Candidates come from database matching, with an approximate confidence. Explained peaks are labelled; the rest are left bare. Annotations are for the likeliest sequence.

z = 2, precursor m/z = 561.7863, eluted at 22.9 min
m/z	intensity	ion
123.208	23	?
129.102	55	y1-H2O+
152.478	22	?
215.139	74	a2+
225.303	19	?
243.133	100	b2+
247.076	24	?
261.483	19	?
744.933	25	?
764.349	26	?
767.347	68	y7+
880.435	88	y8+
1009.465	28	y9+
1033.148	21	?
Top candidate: IELCAFNGQK (90%)
Modifications: none | Molecular formula: C49H79N13O15S | Precursor error: +3.7 ppm | Share of listed intensity explained: 70% | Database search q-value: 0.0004 | From protein: NimC/NimA family protein (CPZ25_004665, A0A2A5TGD0) | Precursor neutral mass: 1121.558 Da

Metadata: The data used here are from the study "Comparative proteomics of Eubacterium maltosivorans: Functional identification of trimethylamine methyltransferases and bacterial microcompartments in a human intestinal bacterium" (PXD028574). Species sampled: Eubacterium maltosivorans. Recorded for this sample: material: cells; medium: basal medium with 2.5 g/L peptone and 2.5 g/L yeast extract; time: late exponential phase. Proteolytic enzyme: trypsin. Precursors were fragmented using HCD; instrument: Orbitrap Exploris 480.